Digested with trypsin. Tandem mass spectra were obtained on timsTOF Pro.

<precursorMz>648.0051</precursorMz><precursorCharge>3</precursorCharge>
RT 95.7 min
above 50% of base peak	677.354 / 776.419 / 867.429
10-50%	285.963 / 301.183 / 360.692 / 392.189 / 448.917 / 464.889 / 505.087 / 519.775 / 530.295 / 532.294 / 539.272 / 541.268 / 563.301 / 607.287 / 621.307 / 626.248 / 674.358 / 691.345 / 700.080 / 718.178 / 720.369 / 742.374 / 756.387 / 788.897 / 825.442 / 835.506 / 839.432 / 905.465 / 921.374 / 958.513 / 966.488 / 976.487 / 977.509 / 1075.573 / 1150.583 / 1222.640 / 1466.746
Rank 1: FLSQPFFVAEVFTGAPGK [fairly high]
Chemical formula: C95H136N20O24
Theoretical neutral mass: 1941.0036 Da
Share of listed intensity explained: 60%
Bond coverage: 9 of 17
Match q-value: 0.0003
Neutral mass: 1940.993 Da
What each peak is: 677.354: y7, 776.419: y8, 867.429: b7, 976.487: y10, 839.432: a7, 530.295: y6, 905.465: y9, 1466.746: y14, 720.369: b6, 301.183: y3, 966.488: b8, 1222.640: y12, 788.897: y15-H2O++, 1075.573: y11, 958.513: y10-H2O